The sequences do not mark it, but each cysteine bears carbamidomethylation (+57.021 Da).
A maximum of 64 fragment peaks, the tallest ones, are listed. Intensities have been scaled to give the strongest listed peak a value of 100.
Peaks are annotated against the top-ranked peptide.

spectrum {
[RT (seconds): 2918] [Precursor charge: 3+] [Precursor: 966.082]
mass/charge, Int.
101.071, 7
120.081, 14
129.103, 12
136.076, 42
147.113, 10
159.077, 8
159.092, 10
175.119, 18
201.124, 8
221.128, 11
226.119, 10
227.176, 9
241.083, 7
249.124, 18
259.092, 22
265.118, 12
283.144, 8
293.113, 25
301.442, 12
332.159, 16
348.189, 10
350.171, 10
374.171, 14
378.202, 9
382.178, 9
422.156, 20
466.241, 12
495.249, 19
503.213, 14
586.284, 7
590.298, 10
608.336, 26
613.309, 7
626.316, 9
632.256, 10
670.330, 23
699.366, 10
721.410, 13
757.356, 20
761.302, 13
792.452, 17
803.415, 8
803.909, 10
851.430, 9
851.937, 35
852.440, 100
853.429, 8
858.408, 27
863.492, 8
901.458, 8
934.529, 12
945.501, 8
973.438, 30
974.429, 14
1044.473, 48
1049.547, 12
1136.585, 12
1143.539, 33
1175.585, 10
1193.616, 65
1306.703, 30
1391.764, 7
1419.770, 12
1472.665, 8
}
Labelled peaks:
175.119	y1 +R
466.241	y3 +YQ
613.309	y4 +F
670.330	y5 +G
757.356	y6 +S
858.408	y7 +T
973.438	y8 +D
1044.473	y9 +A
1143.539	y10 +V
1472.665	y13 +DDV
374.171	b3 +[-17.0265]-QVY
503.213	b4 +E
632.256	b5 +E
761.302	b6 +E
422.156	int. YEE
101.071	imm. Q
120.081	imm. F
136.076	imm. Y
Proposed peptide: [-17.0265]-QVYEEEYGSNLEDDVVADTSGFYQR
Confidence in the match: almost certain
Other contenders: none
PTMs: cyclisation to pyroglutamate on the N-terminus | Monoisotopic mass: 2895.2359 Da | Intensity explained: 34% | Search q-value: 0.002 | Residues whose order the peaks leave open: Q1-Y3, Y7-E12, D13-V15, Y23-Q24

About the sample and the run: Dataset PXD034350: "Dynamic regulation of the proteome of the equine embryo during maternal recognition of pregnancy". organism=Equus caballus. The sample: material: embryo (conceptus). Protease: trypsin. Setup: Q Exactive HF, HCD.